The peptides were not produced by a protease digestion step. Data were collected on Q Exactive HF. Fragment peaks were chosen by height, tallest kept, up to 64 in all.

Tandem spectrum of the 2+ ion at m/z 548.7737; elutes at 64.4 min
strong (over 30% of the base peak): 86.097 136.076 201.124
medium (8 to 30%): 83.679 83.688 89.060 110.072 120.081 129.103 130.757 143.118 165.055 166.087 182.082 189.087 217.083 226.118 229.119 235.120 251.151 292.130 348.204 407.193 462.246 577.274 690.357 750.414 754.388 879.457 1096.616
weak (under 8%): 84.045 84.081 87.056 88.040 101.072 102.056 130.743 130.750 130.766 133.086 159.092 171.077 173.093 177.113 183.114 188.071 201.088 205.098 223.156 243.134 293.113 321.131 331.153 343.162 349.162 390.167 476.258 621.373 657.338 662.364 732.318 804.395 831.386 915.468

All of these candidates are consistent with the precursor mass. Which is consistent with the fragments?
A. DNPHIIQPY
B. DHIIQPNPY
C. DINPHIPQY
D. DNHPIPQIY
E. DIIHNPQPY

DINPHIPQY, choice C.

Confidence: very high, 99%
Assignments: 84.045 Q-NH3 immonium, 86.097 L/I immonium, 87.056 N immonium, 88.040 a1, 101.072 Q immonium, 110.072 H immonium, 136.076 Y immonium, 182.082 y1, 201.124 a2, 223.156 HI-CO internal, 226.118 PQ internal, 229.119 b2, 235.120 PH internal, 251.151 HI internal, 292.130 y2-H2O, 293.113 y2-NH3, 343.162 b3, 348.204 PHI internal, 349.162 NPH internal, 390.167 y3-NH3, 407.193 y3, 462.246 INPH internal, 577.274 b5, 657.338 y5, 662.364 a6, 690.357 b6, 754.388 y6, 915.468 b8